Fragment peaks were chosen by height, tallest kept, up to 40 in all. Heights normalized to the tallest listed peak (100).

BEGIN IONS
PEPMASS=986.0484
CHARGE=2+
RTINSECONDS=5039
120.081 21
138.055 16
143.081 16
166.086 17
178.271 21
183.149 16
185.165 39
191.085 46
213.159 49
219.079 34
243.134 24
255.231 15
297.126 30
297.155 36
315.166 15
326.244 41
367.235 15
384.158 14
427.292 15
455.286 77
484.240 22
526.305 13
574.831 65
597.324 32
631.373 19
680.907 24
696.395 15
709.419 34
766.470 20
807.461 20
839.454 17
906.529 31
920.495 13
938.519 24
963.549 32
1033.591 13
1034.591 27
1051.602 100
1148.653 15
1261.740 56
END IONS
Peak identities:
  166.086 y1+ +F
  297.126 y2+ +M
  384.158 y3+ +S
  920.495 y9+
  213.159 b2+ +VI
  326.244 b3+ +L
  455.286 b4+ +E
  766.470 b7+ +PLT
  938.519 b9+ +GD
  1051.602 b10+ +L
  1148.653 b11+ +P
  1261.740 b12+ +I
  185.165 a2+
  427.292 a4+
  191.085 internal SM-CO
  219.079 internal SM
  243.134 internal LE
  315.166 internal GAVS
  367.235 internal PIVG
  484.240 internal PLTGD
  597.324 internal PLTGDL
  120.081 F immonium
Candidate: VILEPLTGDLPIVGAVSMF
Est. probability: 99%
Molecular formula: C92H151N19O26S; Precursor error: +1.2 ppm; Bond coverage: 11 of 18; Measured neutral mass: 1970.082 Da; Cleavage: one end was not made by the enzyme; Order taken from the database: V1-I2, P5-T7, G8-D9, V13-V16

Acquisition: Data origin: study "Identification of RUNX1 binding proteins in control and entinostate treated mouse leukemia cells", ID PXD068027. Sample from Mus musculus. Recorded for this sample: strain: CM+ leukemia cells (Cbfb+/56M, Mx1-Cre+), mixed C57BL/6;129S background; material: leukemia cells, nuclear lysate; health: acute myeloid leukemia; treatment: vehicle (DMSO); time: 24 h; extract: anti-RUNX1 immunoprecipitation. Proteolysis: trypsin. MS2 spectra: HCD, acquired on Orbitrap Fusion Lumos.